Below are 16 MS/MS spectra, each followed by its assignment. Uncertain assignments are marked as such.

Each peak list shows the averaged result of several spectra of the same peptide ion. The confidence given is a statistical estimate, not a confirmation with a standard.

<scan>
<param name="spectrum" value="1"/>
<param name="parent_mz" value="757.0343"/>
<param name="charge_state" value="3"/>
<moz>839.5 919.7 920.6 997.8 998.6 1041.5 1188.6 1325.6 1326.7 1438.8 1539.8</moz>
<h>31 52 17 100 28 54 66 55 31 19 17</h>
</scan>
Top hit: FQGVANLTLHFSDNFGGDTTK, 0.90
Order taken from the database: F1-Q2, G3-V4, A5-L7, S12-D13, N14-K21
Peak assignments: y8 839.5, y17^2 919.7, y19^2 997.8, y10 1041.5, y11 1188.6, y12 1325.6, y12 isotope 1326.7, y13 1438.8, y14 1539.8

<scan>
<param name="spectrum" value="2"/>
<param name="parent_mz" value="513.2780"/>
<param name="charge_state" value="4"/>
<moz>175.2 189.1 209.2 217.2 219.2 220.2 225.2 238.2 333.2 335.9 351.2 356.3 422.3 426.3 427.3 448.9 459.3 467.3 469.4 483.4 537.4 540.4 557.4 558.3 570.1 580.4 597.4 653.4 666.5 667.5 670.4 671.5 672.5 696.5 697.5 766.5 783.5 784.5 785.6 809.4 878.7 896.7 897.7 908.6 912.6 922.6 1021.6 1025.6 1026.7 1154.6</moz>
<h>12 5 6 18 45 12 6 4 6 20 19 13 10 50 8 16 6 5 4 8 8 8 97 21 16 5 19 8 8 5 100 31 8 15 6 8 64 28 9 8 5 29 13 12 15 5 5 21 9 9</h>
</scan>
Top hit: FVVHNVSELELLLMHNR, 0.99
Order taken from the database: F1-H4, S7-E8, L9-E10, H15-N16
Peak assignments: y1 175.2, a2 219.2, y5^2 335.9, y3 426.3, y3 isotope 427.3, y7^2 448.9, b4 483.4, y4-NH3 540.4, y4 557.4, y4 isotope 558.3, y9^2 570.1, b5-NH3 580.4, b5 597.4, y5-NH3 653.4, y5 670.4, y5 isotope 671.5, b6 696.5, b6 isotope 697.5, b7-NH3 or y6-NH3 766.5, y6 or b7 783.5, y7-H2O 878.7, y7 896.7, y7 isotope 897.7, b8 912.6, y8 or b9 1025.6, b10 1154.6

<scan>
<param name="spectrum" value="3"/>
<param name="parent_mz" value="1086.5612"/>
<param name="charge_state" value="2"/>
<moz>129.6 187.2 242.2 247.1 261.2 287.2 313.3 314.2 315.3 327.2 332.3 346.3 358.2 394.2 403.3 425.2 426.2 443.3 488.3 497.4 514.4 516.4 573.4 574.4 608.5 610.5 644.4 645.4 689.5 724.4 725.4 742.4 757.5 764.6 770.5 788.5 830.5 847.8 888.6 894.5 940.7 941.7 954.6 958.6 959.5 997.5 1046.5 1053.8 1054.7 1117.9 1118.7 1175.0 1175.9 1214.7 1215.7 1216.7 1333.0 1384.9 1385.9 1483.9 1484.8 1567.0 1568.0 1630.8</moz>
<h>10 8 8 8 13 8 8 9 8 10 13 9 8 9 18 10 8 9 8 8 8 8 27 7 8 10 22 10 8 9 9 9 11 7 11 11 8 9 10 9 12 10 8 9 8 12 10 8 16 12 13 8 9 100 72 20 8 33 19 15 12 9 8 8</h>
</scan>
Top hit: GSGLQVM(ox)VGIPNDMLAGLAAGGK, 0.99
Order taken from the database: G1-Q5, G9-I10, P11-D13, G21-K23
Peak assignments: y2-NH3 187.2, y3 261.2, a4 287.2, y4-H2O 314.2, y4 332.3, y5 403.3, b5-H2O 425.2, b5 443.3, a6 514.4, y6 516.4, y7 573.4, y7 isotope 574.4, y8 644.4, y8 isotope 645.4, b7 689.5, y16^2 742.4, y9 757.5, b8-H2O 770.5, b8 788.5, y10 888.6, b10-H2O 940.7, b10 958.6, y13 1214.7, y13 isotope 1215.7, y15 1384.9, y15 isotope 1385.9, y16 1483.9, y16 isotope 1484.8, y17 1630.8

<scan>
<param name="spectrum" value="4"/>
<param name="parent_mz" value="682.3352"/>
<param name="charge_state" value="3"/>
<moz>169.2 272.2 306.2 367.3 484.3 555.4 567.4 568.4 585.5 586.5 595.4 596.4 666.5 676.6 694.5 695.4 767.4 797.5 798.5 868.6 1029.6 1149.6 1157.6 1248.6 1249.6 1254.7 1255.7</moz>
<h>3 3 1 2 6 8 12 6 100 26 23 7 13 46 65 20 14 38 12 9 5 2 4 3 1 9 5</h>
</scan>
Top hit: HWDGVVPPEC(cam)APDPSILR, 0.90
Order taken from the database: H1-V5, E9-C10, P12-D13, P14-R18
Peak assignments: b2-H2O 306.2, y5-H2O or a5 567.4, y5 585.5, y5 isotope 586.5, b5 595.4, b5 isotope 596.4, a6 666.5, b6 694.5, b6 isotope 695.4, y7 797.5, y7 isotope 798.5, y8 868.6, y10 1157.6, b11 1248.6, b11 isotope 1249.6, y11 1254.7, y11 isotope 1255.7

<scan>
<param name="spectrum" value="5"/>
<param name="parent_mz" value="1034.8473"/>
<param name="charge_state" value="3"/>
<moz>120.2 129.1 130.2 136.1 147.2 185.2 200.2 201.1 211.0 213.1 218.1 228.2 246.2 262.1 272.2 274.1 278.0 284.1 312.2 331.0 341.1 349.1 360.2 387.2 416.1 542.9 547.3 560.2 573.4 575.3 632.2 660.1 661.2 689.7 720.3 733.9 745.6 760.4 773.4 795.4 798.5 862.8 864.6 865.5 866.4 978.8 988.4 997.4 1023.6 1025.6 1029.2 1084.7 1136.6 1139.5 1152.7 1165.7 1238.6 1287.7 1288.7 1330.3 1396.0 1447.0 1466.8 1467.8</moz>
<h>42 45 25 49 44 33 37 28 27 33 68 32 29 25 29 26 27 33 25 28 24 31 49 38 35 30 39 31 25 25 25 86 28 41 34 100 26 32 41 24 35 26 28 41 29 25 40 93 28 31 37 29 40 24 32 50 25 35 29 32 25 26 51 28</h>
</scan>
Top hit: IPTC(cam)GMISQYNLEEPEGVHNLFEIIAK, 0.99
Order taken from the database: C4-G5, S8-Q9, Y10-L12, P15-V18, H19-L21
Peak assignments: imm. F 120.2, y1-H2O 129.1, imm. Y 136.1, y1 147.2, y2-H2O 200.2, b2 211.0, y2 218.1, a3 284.1, b3 312.2, y3 331.0, y9^2 542.9, y5 573.4, a6 632.2, b6 660.1, b6 isotope 661.2, y6 720.3, y13^2 733.9, b13-H2O^2 745.6, b7 773.4, y14^2 798.5, y15^2 862.8, b9 988.4, y26^3 997.4, precursor-H2O^3 1029.2, y9 1084.7, y20^2 1165.7, y22^2 1287.7, b23^2 1330.3, y24^2 1396.0, y25^2 1447.0, y13 1466.8, y13 isotope 1467.8

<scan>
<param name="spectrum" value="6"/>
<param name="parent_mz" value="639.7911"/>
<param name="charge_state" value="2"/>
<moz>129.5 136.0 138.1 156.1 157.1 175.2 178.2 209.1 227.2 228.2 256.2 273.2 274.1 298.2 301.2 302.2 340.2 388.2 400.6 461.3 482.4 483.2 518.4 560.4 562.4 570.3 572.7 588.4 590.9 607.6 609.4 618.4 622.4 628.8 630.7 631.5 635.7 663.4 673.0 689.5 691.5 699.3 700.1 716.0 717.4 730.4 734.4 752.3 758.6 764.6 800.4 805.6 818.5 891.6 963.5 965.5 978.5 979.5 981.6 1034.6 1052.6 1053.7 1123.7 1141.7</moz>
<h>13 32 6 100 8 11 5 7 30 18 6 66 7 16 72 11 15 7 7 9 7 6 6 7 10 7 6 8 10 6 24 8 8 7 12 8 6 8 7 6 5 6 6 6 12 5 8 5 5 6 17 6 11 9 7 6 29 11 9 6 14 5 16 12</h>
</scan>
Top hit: HYSSLETYAAH, 0.99
Order taken from the database: S4-L5
Peak assignments: imm. Y 136.0, y1-H2O 138.1, y1 156.1, y2-H2O 209.1, y2 227.2, a2 273.2, y3 298.2, b2 301.2, b3 388.2, y4 461.3, a5 560.4, y5 562.4, b5-H2O 570.3, b5 588.4, precursor-H2O^2 630.7, a6 689.5, y6 691.5, b6-H2O 699.3, b6 717.4, b7-H2O 800.4, b7 818.5, y8 891.6, b8-H2O 963.5, y9 978.5, y9 isotope 979.5, b8 981.6, b9-H2O 1034.6, b9 1052.6, b9 isotope 1053.7, b10 1123.7, y10 1141.7

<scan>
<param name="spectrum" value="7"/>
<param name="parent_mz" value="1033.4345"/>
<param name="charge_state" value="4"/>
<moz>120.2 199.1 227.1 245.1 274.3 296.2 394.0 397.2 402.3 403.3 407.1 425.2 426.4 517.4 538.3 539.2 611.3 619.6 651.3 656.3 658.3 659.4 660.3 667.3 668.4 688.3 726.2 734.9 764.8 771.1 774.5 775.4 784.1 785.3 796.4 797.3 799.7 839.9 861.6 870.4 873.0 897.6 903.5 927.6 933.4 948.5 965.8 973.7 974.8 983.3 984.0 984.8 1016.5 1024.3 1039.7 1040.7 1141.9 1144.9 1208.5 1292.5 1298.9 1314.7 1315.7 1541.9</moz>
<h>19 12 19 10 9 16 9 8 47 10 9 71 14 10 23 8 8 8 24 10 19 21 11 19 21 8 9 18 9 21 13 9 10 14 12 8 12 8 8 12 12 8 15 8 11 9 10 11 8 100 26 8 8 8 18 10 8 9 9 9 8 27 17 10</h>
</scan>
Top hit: HSTVLEEES(ph)DEDDEFLIPES(ph)EPEPSNLEDAADVRK, 0.99
Order taken from the database: H1-V4, E8-P18, E19-E21, P22-E23, P24-N26, V33-K35
Peak assignments: imm. F 120.2, a4 397.2, y3 402.3, y3 isotope 403.3, b4-H2O 407.1, b4 425.2, b4 isotope 426.4, y4 517.4, b5 538.3, b5 isotope 539.2, y17^3 656.3, y6 659.4, y6 isotope 660.3, b6 667.3, b12^2 or y19^3 726.2, b13-H3PO4^2 734.9, y14^2 771.1, y7 774.5, b7 796.4, b7 isotope 797.3, b15-H3PO4^2 873.0, y8 903.5, y17^2 or y18-H3PO4^2 983.3, y9 1016.5, y19-H3PO4^2 1039.7, y12 1314.7, y12 isotope 1315.7

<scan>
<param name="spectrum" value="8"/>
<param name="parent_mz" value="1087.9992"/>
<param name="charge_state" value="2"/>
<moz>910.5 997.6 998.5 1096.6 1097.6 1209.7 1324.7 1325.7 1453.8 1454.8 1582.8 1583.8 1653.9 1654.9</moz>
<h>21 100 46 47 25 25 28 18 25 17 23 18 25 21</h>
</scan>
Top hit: GIMGYAEEDLVSTDFLGDSR, 0.90
Order taken from the database: G1-Y5, T13-R20
Peak assignments: y8 910.5, y9 997.6, y9 isotope 998.5, y10 1096.6, y10 isotope 1097.6, y11 1209.7, y12 1324.7, y12 isotope 1325.7, y13 1453.8, y13 isotope 1454.8, y14 1582.8, y14 isotope 1583.8, y15 1653.9, y15 isotope 1654.9

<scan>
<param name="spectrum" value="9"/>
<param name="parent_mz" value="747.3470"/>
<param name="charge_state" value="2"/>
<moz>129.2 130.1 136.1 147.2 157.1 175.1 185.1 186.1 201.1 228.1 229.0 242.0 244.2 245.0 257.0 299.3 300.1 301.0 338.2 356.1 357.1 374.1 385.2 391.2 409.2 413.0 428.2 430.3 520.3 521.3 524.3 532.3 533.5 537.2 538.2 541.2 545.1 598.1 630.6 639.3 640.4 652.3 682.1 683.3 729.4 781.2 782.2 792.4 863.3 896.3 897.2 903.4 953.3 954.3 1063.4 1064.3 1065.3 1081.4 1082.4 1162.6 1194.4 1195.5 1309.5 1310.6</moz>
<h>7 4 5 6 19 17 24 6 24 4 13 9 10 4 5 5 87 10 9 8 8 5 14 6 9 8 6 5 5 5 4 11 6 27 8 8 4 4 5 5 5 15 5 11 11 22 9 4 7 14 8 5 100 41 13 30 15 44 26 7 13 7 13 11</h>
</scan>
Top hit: LADLQGDEDQAYR, 0.99
Order taken from the database: L1-A2
Peak assignments: imm. Y 136.1, a2 157.1, y1 175.1, b2 185.1, b3 300.1, y2 338.2, a4 385.2, y3 409.2, b4 413.0, b5-NH3 524.3, y9-H2O^2 532.3, y4 537.2, y4 isotope 538.2, b5 541.2, y5 652.3, y6 781.2, y6 isotope 782.2, y7 896.3, y7 isotope 897.2, y8 953.3, y8 isotope 954.3, y9-H2O 1063.4, y9-NH3 1064.3, y9-NH3 isotope 1065.3, y9 1081.4, y9 isotope 1082.4, y10 1194.4, y10 isotope 1195.5, y11 1309.5, y11 isotope 1310.6

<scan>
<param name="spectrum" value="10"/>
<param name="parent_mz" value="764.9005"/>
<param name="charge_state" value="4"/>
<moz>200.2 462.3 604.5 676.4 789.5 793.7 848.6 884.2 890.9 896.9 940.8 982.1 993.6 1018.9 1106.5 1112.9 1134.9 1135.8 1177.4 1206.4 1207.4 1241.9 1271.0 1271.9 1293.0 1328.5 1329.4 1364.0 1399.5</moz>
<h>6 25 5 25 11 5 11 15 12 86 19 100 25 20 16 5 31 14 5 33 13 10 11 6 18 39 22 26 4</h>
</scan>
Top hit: LAANTGTPARPGQRPAEVYLFGLVDEDAK, 0.90
Order taken from the database: A2-N4, T5-L20, F21-G22, V24-D25, E26-K29
Peak assignments: y2-H2O 200.2, y4 462.3, y6 676.4, y7 789.5, y25-H2O^3 or y25-NH3^3 890.9, y25^3 896.9, y28^3 982.1, y9 993.6, b21^2 or y10 1106.5, b22^2 1134.9

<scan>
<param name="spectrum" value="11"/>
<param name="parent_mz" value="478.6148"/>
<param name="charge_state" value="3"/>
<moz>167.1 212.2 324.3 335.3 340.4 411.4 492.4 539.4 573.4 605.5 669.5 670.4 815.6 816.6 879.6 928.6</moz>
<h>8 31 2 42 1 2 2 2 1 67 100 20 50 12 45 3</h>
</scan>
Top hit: GTAIVIPIPIM(ox)HR, 0.60
Peak assignments: b3-H2O 212.2, y5^2 335.3, y5 669.5, y5 isotope 670.4, y7 879.6

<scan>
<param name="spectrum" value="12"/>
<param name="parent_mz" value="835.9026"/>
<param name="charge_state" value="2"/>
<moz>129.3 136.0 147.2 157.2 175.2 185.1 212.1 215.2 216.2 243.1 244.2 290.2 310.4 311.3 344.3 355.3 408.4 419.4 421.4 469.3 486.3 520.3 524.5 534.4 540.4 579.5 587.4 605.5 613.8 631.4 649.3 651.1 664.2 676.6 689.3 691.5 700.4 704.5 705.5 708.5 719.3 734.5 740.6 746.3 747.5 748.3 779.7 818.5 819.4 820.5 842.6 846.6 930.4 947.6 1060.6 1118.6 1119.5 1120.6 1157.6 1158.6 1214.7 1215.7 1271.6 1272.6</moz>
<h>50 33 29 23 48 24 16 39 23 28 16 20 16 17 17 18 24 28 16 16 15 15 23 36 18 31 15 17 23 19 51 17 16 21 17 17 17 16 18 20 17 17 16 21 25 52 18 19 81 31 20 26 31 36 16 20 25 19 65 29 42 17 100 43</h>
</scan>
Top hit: IASQGGPLQAVDDEDR, 0.99
Order taken from the database: none
Peak assignments: a2 or y1-H2O 157.2, y1 175.2, b2 185.1, y2 290.2, y3 419.4, a6 486.3, y4 534.4, y10^2 579.5, y5 649.3, y13^2 700.4, y6 748.3, y15^2 779.7, y7 819.4, y7 isotope 820.5, y8-NH3 930.4, y8 947.6, y9 1060.6, y10 1157.6, y10 isotope 1158.6, y11 1214.7, y11 isotope 1215.7, y12 1271.6, y12 isotope 1272.6

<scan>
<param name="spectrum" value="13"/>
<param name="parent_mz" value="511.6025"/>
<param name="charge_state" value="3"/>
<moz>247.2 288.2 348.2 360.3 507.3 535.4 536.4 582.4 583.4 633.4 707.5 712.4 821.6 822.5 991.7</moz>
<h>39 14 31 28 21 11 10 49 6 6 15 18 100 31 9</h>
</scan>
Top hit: HTVWGMDTVFIVK, 0.60
Peak assignments: b4-NH3 507.3, b6 712.4, y7 821.6, y7 isotope 822.5, y9-H2O 991.7

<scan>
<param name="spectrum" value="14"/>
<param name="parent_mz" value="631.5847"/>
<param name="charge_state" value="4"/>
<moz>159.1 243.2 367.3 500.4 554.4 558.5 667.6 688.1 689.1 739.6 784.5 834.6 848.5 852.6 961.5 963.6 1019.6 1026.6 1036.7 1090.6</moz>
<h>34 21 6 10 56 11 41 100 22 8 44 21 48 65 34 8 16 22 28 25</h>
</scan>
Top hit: KPSVAAIQGLALGGGLELTM(ox)GC(cam)HAR, 0.90
Order taken from the database: K1-A6, Q8-G9, L10-A11, G13-L16, T19-R25
Peak assignments: b6 554.4, b7 667.6, y13^2 688.1, b9-H2O 834.6, y7 848.5, b9 852.6, y8 961.5, b11-NH3 1019.6, b11 1036.7, y9 1090.6

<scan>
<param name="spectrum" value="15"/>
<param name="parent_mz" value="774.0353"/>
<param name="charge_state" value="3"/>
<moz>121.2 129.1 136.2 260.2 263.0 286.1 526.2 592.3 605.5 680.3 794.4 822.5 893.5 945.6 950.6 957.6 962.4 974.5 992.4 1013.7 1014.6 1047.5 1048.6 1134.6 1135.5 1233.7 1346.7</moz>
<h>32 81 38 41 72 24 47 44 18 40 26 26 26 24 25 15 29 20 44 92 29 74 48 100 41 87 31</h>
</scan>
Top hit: FM(ox)NADNQHLVSPEAIDFLDK, 0.90
Order taken from the database: F1-M2, N3-H8, E13-K20
Peak assignments: y1-H2O 129.1, y8 950.6, b8 974.5, y18^2 1013.7, y9 1047.5, y9 isotope 1048.6, y10 1134.6, y10 isotope 1135.5, y11 1233.7, y12 1346.7

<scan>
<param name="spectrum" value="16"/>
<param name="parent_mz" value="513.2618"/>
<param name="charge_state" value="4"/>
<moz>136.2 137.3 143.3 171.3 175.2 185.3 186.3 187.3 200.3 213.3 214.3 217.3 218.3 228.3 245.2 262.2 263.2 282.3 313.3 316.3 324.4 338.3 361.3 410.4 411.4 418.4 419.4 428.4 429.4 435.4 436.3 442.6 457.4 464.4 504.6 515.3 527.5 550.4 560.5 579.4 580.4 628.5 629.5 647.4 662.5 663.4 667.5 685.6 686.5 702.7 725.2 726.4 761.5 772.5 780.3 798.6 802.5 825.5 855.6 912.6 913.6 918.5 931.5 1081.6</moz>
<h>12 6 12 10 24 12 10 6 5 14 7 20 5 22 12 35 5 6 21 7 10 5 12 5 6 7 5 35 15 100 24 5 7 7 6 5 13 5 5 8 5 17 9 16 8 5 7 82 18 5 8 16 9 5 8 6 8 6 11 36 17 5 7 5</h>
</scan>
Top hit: FNVIQSGVHHAVNPDPYR, 0.99
Order taken from the database: F1-N2, I4-Q5, S6-H10, A11-V12
Peak assignments: imm. Y 136.2, y1 175.2, b2-NH3 245.2, b2 262.2, y5^2 324.4, y2 338.3, b3 361.3, y3-NH3 418.4, y3 435.4, y3 isotope 436.3, y4 550.4, b10^2 560.5, y5 647.4, b13^2 702.7, y13^2 725.2, y6 761.5, y8 931.5

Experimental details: Material from Zea mays was analysed. Fragment ions were generated by HCD. Expect fragment mass errors of up to 0.5 m/z.